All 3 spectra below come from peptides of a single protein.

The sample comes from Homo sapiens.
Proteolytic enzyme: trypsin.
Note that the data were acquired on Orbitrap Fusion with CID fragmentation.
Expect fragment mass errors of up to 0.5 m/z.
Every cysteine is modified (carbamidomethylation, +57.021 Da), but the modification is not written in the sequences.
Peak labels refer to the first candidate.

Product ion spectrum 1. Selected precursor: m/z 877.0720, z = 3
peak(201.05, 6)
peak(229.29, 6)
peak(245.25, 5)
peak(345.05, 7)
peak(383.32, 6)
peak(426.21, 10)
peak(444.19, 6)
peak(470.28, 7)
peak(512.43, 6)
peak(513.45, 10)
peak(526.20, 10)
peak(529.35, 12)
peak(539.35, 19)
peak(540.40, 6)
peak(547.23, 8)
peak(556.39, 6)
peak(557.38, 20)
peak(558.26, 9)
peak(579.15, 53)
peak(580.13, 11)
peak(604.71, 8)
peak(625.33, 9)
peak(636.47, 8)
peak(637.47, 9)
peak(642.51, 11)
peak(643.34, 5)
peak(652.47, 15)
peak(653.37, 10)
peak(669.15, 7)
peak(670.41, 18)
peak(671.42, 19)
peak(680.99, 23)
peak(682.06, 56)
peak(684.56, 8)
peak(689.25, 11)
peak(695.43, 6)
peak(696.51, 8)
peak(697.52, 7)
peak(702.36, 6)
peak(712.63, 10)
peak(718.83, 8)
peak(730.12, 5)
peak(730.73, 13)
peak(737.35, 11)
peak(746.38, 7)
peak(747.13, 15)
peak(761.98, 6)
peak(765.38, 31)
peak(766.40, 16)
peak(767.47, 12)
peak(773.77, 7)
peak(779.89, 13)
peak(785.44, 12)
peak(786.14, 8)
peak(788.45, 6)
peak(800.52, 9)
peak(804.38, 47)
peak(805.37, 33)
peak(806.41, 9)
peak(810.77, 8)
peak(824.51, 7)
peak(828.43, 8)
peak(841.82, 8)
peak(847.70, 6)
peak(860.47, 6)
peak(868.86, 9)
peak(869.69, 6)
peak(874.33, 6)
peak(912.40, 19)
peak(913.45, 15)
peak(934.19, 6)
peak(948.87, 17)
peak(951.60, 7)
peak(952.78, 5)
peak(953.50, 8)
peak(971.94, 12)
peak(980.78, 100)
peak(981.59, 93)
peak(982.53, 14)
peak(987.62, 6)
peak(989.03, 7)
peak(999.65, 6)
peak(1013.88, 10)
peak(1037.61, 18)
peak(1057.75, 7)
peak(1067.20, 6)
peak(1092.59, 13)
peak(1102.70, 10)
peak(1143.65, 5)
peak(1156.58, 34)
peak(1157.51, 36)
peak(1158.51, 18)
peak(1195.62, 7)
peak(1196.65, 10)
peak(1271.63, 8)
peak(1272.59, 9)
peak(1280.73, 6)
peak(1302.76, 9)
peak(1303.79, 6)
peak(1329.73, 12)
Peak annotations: 765.38 = y6 | 383.32 = y6++ | 912.40 = y7 | 1156.58 = y9 | 579.15 = y9++ | 636.47 = y10++ | 980.78 = y16++ | 345.05 = b4 | 444.19 = b5 | 557.38 = b6 | 670.41 = b7 | 951.60 = b10 | 1195.62 = b12 | 737.35 = b14++ | 786.14 = b15++ | 426.21 = b5-H2O | 539.35 = b6-H2O | 652.47 = b7-H2O | 529.35 = a6 | 1271.63 = y10 or y22++ | 540.40 = b6-H2O 13C | 558.26 = b6 13C | 766.40 = y6 13C | 952.78 = b10 13C
Top candidate: SAGEVLIPLADEYDPM(+15.99)FPNDYEK
Assignment confidence: 98%

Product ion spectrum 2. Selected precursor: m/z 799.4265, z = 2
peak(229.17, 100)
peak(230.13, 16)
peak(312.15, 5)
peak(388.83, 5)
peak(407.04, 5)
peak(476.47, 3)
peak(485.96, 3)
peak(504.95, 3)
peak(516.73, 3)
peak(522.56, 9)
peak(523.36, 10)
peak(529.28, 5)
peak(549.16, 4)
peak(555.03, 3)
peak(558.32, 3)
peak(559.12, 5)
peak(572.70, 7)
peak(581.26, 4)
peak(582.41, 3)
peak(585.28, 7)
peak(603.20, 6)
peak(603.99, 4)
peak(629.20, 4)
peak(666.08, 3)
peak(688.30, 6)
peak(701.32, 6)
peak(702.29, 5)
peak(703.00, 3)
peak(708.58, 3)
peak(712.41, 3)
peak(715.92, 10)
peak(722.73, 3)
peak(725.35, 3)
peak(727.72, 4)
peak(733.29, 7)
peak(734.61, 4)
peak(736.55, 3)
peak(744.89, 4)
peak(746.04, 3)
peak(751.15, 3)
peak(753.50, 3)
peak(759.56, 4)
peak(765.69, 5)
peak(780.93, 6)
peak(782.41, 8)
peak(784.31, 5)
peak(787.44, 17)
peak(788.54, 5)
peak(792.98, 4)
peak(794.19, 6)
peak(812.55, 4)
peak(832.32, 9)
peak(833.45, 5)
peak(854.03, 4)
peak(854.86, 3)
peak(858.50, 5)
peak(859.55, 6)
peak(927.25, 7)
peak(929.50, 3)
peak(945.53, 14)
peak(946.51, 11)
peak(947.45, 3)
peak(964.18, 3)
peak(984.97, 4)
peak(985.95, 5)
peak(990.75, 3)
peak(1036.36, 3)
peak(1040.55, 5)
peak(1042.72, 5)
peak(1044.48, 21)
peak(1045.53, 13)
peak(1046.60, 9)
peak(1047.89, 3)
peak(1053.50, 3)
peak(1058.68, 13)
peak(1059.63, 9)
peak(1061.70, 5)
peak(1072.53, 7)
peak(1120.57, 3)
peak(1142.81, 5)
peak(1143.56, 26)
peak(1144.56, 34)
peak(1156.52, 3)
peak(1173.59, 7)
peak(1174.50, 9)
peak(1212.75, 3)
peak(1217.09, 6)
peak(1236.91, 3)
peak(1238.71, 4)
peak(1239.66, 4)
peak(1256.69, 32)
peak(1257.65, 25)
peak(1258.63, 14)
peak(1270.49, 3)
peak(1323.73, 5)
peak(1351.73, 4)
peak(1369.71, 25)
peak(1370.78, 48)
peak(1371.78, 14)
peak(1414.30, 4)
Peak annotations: 229.17 = y2 | 312.15 = b3 | 787.44 = b8 | 858.50 = b9 | 1044.48 = b11 | 1143.56 = b12 | 1256.69 = b13 | 1369.71 = b14 | 1238.71 = b13-H2O | 1351.73 = b14-H2O | 788.54 = b8 13C | 1257.65 = b13 13C
Top candidate: DPVPSGFSAGEVLIPL
Assignment confidence: 99%

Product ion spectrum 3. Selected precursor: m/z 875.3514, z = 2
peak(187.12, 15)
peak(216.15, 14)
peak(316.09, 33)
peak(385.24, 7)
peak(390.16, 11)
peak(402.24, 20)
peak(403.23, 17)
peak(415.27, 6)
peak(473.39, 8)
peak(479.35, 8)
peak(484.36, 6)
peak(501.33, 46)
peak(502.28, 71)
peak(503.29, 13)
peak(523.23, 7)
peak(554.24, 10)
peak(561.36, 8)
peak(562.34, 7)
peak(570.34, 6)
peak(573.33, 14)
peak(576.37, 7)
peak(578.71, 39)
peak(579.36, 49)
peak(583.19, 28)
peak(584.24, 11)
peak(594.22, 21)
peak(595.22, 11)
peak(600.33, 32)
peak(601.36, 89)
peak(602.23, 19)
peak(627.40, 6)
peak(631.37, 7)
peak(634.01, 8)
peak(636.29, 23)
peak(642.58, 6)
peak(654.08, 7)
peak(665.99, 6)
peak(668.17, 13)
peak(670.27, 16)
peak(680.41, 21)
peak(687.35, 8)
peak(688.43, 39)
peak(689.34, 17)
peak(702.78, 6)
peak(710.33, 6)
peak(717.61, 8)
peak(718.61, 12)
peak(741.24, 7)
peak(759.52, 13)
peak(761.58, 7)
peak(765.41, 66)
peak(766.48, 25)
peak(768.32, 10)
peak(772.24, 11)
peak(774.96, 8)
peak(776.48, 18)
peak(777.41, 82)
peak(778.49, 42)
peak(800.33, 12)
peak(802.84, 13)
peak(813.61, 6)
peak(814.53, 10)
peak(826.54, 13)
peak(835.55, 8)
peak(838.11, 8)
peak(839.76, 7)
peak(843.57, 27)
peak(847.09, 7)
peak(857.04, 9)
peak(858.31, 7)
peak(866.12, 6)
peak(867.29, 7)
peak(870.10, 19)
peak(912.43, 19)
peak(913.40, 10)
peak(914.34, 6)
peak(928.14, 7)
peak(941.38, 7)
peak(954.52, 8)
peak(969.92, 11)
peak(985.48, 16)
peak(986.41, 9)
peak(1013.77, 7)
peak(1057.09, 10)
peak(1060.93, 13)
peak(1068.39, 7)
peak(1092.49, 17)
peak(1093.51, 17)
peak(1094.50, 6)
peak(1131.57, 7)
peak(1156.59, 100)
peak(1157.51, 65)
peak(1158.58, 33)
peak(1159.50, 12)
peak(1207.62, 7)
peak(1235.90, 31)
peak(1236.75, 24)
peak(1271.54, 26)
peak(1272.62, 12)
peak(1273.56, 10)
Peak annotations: 554.24 = y4 | 668.17 = y5 | 765.41 = y6 | 912.43 = y7 | 1156.59 = y9 | 578.71 = y9++ | 1271.54 = y10 | 636.29 = y10++ | 839.76 = y13++ | 187.12 = b2 | 316.09 = b3 | 594.22 = b5 | 985.48 = b8 | 766.48 = y6 13C | 913.40 = y7 13C | 986.41 = b8 13C | 1157.51 = y9 13C | 1272.62 = y10 13C
Top candidate: ADEYDPM(+15.99)FPNDYEK
Assignment confidence: 98%

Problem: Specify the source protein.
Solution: Splicing factor 45 (RBM17, Q96I25).

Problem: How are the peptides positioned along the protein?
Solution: DPVPSGFSAGEVLIPL (81-96), SAGEVLIPLADEYDPMFPNDYEK (88-110), ADEYDPMFPNDYEK (97-110).

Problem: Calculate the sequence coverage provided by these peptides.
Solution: The coverage comes to 30 of 401 residues, or 7%.